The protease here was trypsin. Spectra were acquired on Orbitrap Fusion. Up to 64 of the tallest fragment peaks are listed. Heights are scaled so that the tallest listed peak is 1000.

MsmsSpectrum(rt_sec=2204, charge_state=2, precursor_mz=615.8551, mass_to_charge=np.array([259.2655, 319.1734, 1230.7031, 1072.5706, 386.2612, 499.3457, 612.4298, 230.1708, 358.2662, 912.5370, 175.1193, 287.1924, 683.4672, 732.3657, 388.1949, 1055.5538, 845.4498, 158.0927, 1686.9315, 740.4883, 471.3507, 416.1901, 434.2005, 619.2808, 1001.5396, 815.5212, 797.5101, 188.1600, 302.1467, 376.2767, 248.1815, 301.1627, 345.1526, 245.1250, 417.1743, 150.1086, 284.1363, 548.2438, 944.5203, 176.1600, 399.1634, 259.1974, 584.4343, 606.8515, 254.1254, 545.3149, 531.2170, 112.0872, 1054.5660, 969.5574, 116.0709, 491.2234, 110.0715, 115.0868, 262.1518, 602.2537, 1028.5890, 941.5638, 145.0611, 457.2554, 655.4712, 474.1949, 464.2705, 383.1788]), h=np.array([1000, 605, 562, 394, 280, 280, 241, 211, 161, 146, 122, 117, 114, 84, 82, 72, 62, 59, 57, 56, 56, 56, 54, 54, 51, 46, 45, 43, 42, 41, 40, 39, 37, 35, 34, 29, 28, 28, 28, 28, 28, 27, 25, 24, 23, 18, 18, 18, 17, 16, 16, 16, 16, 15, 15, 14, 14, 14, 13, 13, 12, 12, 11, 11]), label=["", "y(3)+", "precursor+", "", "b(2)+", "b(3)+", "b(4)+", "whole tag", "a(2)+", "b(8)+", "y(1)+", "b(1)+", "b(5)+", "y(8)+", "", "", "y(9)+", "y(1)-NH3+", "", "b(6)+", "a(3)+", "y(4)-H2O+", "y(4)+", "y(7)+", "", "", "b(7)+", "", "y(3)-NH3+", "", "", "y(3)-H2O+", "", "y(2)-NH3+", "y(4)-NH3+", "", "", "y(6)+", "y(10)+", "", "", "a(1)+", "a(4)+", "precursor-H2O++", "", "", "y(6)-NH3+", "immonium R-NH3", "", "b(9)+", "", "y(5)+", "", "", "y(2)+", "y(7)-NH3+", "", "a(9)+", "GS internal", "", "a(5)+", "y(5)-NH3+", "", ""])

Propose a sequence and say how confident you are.
(tmt)-GVILAGGN(deam)GSR, very strong